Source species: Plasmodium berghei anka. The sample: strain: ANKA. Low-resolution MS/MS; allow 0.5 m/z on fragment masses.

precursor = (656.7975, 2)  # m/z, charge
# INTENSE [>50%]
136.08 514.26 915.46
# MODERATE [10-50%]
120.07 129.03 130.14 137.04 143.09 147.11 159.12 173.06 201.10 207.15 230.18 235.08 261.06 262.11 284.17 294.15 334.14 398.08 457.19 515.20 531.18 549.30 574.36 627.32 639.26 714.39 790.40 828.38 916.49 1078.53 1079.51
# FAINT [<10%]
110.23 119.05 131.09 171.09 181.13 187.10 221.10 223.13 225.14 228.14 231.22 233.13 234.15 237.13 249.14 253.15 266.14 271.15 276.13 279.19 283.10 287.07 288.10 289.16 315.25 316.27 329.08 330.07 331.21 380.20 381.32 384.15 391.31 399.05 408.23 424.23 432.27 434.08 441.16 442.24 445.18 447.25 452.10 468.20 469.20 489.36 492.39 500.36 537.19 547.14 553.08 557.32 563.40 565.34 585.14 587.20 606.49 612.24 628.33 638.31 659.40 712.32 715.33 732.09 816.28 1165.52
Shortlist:
* M[Oxidation]SYSNSIGYFK - 99%
Mods: oxidation on M1
Theoretical neutral mass: 1311.5805 Da
Mass error: -0.1 ppm
Share of listed intensity explained: 46%
Bonds covered: 10 of 10
Measured neutral mass: 1311.580 Da
Residues the ladder does not order: none
Fragment matches: 147.11 [y1], 294.15 [y2], 457.19 [y3], 514.26 [y4], 627.32 [y5], 714.39 [y6], 828.38 [y7], 915.46 [y8], 1078.53 [y9], 1165.52 [y10], 235.08 [b2], 398.08 [b3], 129.03 [y1-H2O], 276.13 [y2-H2O], 380.20 [b3-H2O], 207.15 [a2], 136.08 [imm Y], 399.05 [b3 isotope], 515.20 [y4 isotope], 628.33 [y5 isotope], 715.33 [y6 isotope], 916.49 [y8 isotope], 1079.51 [y9 isotope]